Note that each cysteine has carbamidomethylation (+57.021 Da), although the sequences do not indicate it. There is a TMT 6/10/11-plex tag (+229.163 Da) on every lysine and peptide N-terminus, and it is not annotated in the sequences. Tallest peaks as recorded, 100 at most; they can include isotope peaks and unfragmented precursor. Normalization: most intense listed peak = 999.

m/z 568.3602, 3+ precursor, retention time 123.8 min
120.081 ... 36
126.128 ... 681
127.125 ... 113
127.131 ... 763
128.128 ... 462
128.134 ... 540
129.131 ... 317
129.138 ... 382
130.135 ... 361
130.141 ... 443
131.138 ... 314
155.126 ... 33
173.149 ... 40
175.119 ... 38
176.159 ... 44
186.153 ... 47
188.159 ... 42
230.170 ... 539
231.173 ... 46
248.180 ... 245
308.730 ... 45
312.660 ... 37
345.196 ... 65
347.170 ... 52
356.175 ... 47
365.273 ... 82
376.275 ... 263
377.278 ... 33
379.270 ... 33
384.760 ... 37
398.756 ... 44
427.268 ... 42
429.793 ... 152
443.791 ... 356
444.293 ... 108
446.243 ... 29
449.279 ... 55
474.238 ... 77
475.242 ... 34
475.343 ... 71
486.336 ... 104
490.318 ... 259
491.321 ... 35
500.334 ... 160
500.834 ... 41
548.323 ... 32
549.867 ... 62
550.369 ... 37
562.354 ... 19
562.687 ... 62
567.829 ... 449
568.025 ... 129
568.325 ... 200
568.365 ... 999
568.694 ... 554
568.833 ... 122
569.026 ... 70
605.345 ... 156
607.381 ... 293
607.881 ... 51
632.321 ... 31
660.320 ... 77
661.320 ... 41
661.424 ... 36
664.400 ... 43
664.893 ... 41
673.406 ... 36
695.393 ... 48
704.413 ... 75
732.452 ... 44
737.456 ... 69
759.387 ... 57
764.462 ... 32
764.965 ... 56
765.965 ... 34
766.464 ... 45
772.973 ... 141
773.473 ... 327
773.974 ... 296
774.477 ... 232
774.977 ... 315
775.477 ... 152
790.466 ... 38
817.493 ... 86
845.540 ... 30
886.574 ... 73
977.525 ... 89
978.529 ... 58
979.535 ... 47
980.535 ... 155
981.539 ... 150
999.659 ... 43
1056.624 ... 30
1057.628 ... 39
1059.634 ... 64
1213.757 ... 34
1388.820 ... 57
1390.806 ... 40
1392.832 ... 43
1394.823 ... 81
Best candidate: GKLELVDNK, 99%
Modified residues: only the fixed ones
Chemical formula: C68[13C]12H138N15[15N]3O21
Bonds covered: 6 of 8
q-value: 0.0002
Source protein: Serine/threonine-protein kinase PRP4 homolog (PRP4K, Q13523)
Residues: 169-177
Precursor neutral mass: 1702.059 Da
Peak annotations: 376.275 -> y1, 490.318 -> y2, 605.345 -> y3, 704.413 -> y4, 817.493 -> y5, 379.270 -> b3^2+, 886.574 -> b4, 443.791 -> b4^2+, 999.659 -> b5, 500.334 -> b5^2+, 549.867 -> b6^2+, 1213.757 -> b7, 607.381 -> b7^2+, 664.400 -> b8^2+, 562.354 -> p-H2O^3+, 562.687 -> p-NH3^3+, 230.170 -> whole tag, 126.128 -> reporter, 127.125 -> reporter, 127.131 -> reporter, 128.128 -> reporter, 128.134 -> reporter, 129.131 -> reporter, 129.138 -> reporter, 130.135 -> reporter, 130.141 -> reporter, 131.138 -> reporter, 231.173 -> whole tag M+1, 377.278 -> y1 M+1, 444.293 -> b4^2+ M+1, 491.321 -> y2 M+1, 500.834 -> b5^2+ M+1, 550.369 -> b6^2+ M+1, 607.881 -> b7^2+ M+1

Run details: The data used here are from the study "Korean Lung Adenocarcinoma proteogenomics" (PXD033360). Sample: Homo sapiens. The sample: material: lung tissue; clinical group: never-smoker lung adenocarcinoma without EGFR or ALK alteration; extract: tryptic peptides, high-pH reversed-phase fraction, global proteome; fraction: 10. Digestion was done with trypsin. Instrument: Q Exactive; fragmentation: HCD.